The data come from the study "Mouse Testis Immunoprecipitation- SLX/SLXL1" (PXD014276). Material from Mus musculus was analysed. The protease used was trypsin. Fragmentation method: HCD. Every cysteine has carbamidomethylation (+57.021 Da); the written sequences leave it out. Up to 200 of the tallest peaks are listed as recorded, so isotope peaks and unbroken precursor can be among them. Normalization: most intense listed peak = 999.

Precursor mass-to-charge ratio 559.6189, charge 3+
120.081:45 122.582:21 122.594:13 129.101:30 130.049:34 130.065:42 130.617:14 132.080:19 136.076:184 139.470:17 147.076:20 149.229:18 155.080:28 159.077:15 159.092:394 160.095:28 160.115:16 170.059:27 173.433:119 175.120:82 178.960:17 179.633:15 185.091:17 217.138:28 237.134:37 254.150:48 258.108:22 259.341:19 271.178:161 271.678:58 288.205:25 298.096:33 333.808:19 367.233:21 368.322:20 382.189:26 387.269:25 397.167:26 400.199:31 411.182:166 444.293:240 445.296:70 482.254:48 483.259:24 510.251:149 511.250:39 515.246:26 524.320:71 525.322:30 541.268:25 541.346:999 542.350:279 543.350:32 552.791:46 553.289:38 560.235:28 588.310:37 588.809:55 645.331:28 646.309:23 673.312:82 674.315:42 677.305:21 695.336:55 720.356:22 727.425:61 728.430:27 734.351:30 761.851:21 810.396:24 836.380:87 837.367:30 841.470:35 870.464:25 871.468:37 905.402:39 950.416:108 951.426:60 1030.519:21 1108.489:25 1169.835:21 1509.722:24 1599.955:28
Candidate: LCHVYYNWPGVIR, near certain
Theoretical neutral mass: 1675.8293 Da; Mass error: +3.3 ppm; Bond coverage: 10 of 12; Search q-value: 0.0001; Protein match: Piwi-like protein 1 (Piwil1, Q9JMB7); Organism: Mus musculus; Stretches of unproven order: L1-H3
Annotated peaks:
136.076,Imm-Y
155.080,int. PG
159.092,Imm-W
160.095,Imm-W isotope
175.120,y1
237.134,int. HV
254.150,int. PGV
271.178,y5²⁺
271.678,y5²⁺ isotope
288.205,y2
298.096,int. CH
367.233,int. PGVI
387.269,y3
397.167,int. CHV
400.199,int. HVY
411.182,b3
444.293,y4
445.296,y4 isotope
482.254,a4
483.259,a4 isotope
510.251,b4
511.250,b4 isotope
524.320,y5-NH3
525.322,y5-NH3 isotope
541.346,y5
542.350,y5 isotope
543.350,y5 2nd isotope
673.312,b5
674.315,b5 isotope
695.336,b11²⁺
727.425,y6
728.430,y6 isotope
836.380,b6
841.470,y7
950.416,b7
951.426,b7 isotope